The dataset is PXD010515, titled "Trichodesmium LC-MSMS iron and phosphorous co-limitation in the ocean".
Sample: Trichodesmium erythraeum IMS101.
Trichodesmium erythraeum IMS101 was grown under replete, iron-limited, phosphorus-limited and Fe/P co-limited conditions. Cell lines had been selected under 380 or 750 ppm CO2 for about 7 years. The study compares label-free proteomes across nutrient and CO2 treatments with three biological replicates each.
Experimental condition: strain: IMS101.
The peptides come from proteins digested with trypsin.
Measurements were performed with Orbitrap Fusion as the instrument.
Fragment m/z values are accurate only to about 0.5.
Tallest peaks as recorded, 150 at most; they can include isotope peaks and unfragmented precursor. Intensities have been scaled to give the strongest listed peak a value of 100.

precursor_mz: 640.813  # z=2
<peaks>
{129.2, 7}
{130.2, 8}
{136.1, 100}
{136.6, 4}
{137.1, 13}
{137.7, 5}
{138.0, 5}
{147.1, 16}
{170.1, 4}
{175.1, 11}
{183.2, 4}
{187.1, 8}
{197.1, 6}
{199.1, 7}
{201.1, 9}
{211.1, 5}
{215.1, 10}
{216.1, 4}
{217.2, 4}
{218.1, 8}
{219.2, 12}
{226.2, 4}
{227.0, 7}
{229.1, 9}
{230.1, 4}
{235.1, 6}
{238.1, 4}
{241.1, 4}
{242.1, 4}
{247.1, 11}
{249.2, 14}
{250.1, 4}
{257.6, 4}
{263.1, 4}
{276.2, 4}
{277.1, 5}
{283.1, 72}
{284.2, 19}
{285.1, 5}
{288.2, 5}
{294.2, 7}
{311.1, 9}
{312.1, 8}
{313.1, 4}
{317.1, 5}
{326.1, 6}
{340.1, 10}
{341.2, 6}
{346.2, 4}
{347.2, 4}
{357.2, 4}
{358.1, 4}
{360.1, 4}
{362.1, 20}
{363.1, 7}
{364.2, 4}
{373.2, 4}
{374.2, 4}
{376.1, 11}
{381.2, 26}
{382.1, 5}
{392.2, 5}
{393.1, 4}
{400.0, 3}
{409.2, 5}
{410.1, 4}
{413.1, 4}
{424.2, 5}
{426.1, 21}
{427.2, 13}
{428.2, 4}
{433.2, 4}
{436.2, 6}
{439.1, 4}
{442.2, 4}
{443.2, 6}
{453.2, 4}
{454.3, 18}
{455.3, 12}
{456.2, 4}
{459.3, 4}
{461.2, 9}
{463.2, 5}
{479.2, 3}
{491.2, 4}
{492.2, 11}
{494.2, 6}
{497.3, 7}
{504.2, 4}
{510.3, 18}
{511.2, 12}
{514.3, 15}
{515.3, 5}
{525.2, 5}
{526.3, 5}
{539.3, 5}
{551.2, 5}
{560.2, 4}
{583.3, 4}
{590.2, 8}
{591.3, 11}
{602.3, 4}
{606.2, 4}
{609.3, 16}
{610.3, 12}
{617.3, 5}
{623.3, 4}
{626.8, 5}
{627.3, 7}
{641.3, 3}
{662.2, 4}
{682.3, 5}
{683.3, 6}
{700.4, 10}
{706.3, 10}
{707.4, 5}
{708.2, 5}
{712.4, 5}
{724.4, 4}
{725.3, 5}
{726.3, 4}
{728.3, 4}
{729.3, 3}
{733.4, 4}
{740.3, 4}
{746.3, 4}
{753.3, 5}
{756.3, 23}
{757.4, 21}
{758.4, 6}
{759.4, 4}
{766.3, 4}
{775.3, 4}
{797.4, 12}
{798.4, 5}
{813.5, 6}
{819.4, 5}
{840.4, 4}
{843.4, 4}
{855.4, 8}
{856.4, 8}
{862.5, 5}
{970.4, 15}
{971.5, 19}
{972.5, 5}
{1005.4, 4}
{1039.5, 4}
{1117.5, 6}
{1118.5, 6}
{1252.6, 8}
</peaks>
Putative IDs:
  YFDVFVEYAK (99%)
Calculated monoisotopic mass: 1279.6125 Da | Explained intensity: 24% | Cleavages seen: 8 of 9 | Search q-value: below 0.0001 | Protein match: Uncharacterized protein (Tery_1943, Q113X7)
Explained peaks: 283.1 is a2 | 381.2 is y3 | 756.3 is y6 | 426.1 is b3 | 510.3 is y4 | 609.3 is y5 | 147.1 is y1 | 970.4 is y8 | 492.2 is y4-H2O | 591.3 is y5-H2O | 201.1 is y2-NH3 | 311.1 is b2 | 218.1 is y2 | 855.4 is y7 | 497.3 is a4 | 382.1 is y3 iso1 | 753.3 is b6-H2O | 525.2 is b4